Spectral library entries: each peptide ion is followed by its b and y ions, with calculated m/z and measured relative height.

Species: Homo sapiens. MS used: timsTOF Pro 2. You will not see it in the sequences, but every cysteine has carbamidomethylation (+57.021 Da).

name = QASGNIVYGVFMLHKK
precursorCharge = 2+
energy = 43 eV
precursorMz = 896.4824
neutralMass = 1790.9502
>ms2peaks
  (287.135,805) = b3
  (344.156,652) = b4
  (412.267,680) = y3
  (458.199,347) = b5
  (525.351,999) = y4
  (571.283,694) = b6
  (656.391,291) = y5
  (670.352,985) = b7
  (803.460,597) = y6
  (890.437,638) = b9
  (902.528,555) = y7
  (959.549,139) = y8
  (989.505,333) = b10
  (1122.613,153) = y9
  (1221.681,139) = y10
  (1505.830,569) = y13
  (1592.862,389) = y14
END

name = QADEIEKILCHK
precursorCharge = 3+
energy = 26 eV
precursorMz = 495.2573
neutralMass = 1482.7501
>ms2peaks
  (284.172,871) = y2
  (399.736,692) = y6(2+)
  (444.202,333) = y3
  (464.243,551) = b8(2+)
  (464.258,794) = y7(2+)
  (520.785,371) = b9(2+)
  (520.800,999) = y8(2+)
  (557.286,346) = y4
  (642.834,692) = y10(2+)
  (669.330,704) = b11(2+)
  (670.370,141) = y5
  (678.353,538) = y11(2+)
  (798.465,218) = y6
  (927.478,960) = b8
  (1200.593,512) = b10
END

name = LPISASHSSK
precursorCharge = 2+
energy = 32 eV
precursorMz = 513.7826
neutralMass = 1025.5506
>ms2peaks
  (321.177,404) = y3
  (458.236,123) = y4
  (545.268,629) = y5
  (616.305,842) = y6
  (703.337,999) = y7
  (816.421,662) = y8
END